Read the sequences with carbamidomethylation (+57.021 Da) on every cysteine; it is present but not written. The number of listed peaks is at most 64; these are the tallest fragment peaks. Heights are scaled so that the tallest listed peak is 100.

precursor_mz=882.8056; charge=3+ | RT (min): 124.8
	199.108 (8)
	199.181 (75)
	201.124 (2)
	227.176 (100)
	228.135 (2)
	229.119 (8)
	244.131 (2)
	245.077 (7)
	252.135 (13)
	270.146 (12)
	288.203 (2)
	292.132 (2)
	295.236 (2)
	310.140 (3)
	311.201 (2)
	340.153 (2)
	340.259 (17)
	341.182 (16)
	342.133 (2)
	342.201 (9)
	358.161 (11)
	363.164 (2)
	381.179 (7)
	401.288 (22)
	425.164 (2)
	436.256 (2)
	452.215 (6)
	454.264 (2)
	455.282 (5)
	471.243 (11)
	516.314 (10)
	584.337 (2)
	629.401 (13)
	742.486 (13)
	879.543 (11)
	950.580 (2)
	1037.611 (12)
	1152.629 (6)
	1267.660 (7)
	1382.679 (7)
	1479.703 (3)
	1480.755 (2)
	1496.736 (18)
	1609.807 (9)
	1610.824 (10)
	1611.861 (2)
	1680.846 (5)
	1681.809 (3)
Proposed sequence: LLILDEPTAALNDDDSAHLLDLIR
Certainty: 99%
Calculated mass: 2645.3912 Da | Mass error: +1.4 ppm | Intensity explained: 91% | Bond coverage: 15 of 23 | Precursor neutral mass: 2645.395 Da | Stretches of unproven order: L4-A9, A10-L11, I23-R24
Fragment ions:
288.20 y2
401.29 y3
516.31 y4
629.40 y5
742.49 y6
879.54 y7
950.58 y8
1037.61 y9
1152.63 y10
1267.66 y11
1382.68 y12
1496.74 y13
1680.85 y15
227.18 b2
340.26 b3
1609.81 b15
1479.70 y13-NH3
199.18 a2
199.11 internal-PT
201.12 internal-LD-CO
228.14 internal-LN
229.12 internal-LD
244.13 internal-TAA
245.08 internal-DE
252.14 internal-PTA-H2O
270.15 internal-PTA
340.15 internal-LDE-H2O
341.18 internal-PTAA
342.20 internal-ILD
358.16 internal-LDE
454.26 internal-PTAAL
471.24 internal-ILDE
1610.82 b15 M+1

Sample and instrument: The analysed material came from Microbacterium sp. LEw-1055. Sample conditions: strain: Viu22. Proteolysis was carried out with trypsin. Spectrometer: Q Exactive HF.